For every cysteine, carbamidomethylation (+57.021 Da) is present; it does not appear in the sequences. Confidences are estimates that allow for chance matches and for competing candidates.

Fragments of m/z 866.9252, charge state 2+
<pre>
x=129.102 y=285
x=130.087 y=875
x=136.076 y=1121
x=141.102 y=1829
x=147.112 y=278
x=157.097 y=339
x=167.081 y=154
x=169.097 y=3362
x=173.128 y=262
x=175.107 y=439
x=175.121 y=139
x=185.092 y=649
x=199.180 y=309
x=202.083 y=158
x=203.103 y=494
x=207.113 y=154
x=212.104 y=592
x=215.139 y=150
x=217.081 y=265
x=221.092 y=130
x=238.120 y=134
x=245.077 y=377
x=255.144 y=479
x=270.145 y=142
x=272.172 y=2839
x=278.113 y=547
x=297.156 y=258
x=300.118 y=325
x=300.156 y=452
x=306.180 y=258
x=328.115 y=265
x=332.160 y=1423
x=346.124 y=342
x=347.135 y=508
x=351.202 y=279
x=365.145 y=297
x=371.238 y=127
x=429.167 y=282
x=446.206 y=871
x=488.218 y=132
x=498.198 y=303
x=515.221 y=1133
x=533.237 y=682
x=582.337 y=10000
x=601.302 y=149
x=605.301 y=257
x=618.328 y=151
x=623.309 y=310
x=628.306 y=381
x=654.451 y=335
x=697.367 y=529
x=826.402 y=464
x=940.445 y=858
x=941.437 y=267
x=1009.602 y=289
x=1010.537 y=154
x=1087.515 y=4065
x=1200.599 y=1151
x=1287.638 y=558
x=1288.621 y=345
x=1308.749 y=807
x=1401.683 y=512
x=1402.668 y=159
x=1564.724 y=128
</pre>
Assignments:
* 175.121 = y1
* 272.172 = y2
* 371.238 = y3
* 582.337 = y5
* 697.367 = y6
* 826.402 = y7
* 940.445 = y8
* 1087.515 = y9
* 1200.599 = y10
* 1287.638 = y11
* 1401.683 = y12
* 1564.724 = y13
* 169.097 = b2
* 332.160 = b3
* 446.206 = b4
* 533.237 = b5
* 255.144 = y2-NH3
* 515.221 = b5-H2O
* 628.306 = b6-H2O
* 141.102 = a2
* 202.083 = internal NS
* 212.104 = internal PN
* 217.081 = internal ED-CO
* 245.077 = internal ED
* 278.113 = internal YN
* 347.135 = internal YNS-H2O
* 365.145 = internal YNS
* 136.076 = imm. Y
Best hit: PAYNSIFNEDPNVPR [fairly high]
Mods: none; Chemical formula: C77H113N21O25; Calculated mass: 1731.8216 Da; Error: +8.2 ppm; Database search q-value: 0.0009; From protein: Actin-related protein 2/3 complex subunit 3 (BJF96_g3991, A0A2J8C6L9); Residues: 2-16; Species: Verticillium dahliae

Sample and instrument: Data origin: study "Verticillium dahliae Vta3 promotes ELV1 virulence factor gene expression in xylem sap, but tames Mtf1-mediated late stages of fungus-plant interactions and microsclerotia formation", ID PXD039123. Species of origin: Verticillium dahliae JR2. Mycelium grown 5 days in potato dextrose medium; protein extraction, GFP-Trap agarose pull-down, chloroform-methanol extraction, trypsin digest with RapiGest, StageTip cleanup; nanoLC-MS/MS on Q Exactive HF (HCD), MaxQuant/Perseus label-free analysis. Sample conditions: strain: JR2; material: mycelium; medium: potato dextrose medium; time: 5 days growth; extract: GFP-Trap pull-down eluate. Enzyme: trypsin. What were the spectra measured on? Q Exactive HF. Multiply charged fragments may be listed at their singly charged m/z, since the data were charge-deconvoluted.